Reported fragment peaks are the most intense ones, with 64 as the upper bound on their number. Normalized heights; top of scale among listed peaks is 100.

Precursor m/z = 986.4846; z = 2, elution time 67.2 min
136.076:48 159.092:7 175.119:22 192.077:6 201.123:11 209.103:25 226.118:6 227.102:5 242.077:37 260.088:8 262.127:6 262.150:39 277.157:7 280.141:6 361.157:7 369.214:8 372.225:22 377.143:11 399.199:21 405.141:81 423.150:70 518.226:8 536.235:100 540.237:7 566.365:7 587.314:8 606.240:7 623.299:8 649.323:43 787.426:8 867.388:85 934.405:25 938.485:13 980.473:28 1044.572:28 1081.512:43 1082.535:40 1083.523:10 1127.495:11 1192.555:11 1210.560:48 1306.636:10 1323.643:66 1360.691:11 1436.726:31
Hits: {"[+57.0215]-DSYLILETLPTEYDSR": 0.70, "D[+57.0215]SYLILETLPTEYDSR": 0.05}
The peaks do not settle the modification site.
Observed mass: 1970.955 Da
Assigned peaks (best match): b4 = 536.24 | y7 = 867.39 | b3-H2O = 405.14 | b3 = 423.15 | y11 = 1323.64 | imm. Y = 136.08 | y10 = 1210.56 | y9 = 1081.51 | b5 = 649.32 | y2 = 262.15 | b2-H2O = 242.08 | y12 = 1436.73 | y8 = 980.47 | y1 = 175.12 | y10-H2O = 1192.56 | b2 = 260.09 | b4-H2O = 518.23 | internal PTEYD = 606.24 | y4 = 540.24 | internal YL = 277.16

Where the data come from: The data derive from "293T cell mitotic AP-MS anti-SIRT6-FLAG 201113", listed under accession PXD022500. Derived from Homo sapiens. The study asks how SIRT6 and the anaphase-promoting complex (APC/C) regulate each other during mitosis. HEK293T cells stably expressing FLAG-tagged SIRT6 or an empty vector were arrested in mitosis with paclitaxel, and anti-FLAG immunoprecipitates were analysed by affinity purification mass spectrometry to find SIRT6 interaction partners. Sample details: strain: HEK293T; material: cells; treatment: paclitaxel (mitotic arrest); time: mitosis; medium: DMEM with 10% fetal bovine serum; extract: anti-FLAG immunoprecipitation, in-gel digest. Digest: trypsin. Precursors were fragmented using HCD; instrument: Q Exactive HF.